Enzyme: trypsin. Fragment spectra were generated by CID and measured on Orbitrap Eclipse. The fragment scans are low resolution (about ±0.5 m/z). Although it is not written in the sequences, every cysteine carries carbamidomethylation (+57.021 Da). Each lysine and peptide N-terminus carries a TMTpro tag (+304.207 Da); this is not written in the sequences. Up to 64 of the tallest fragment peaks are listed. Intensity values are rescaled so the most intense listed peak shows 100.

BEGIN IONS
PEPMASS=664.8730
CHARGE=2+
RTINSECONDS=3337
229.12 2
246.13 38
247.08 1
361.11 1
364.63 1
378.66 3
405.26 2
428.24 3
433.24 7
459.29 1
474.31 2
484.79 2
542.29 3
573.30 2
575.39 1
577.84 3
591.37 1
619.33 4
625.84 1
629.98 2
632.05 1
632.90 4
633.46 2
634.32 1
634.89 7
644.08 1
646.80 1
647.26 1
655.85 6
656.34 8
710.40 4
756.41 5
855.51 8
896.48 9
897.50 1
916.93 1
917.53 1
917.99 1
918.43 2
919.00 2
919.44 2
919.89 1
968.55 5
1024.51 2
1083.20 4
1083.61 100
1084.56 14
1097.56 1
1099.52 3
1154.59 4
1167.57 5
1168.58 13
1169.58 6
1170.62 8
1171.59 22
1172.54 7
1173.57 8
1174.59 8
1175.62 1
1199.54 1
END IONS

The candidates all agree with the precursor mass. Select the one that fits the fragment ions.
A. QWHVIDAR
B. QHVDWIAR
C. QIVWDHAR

A

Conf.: very high
Peak identities: y2 at 246.13; y4 at 474.31; y5 at 573.30; y6 at 710.40; y7 at 896.48; b1 at 433.24; b2 at 619.33; b3 at 756.41; b4 at 855.51; b4²⁺ at 428.24; b5 at 968.55; b5²⁺ at 484.79; b6 at 1083.61; b6²⁺ at 542.29; b7 at 1154.59; b7²⁺ at 577.84; precursor-H2O²⁺ at 655.85; y7 isotope at 897.50; b6 isotope at 1084.56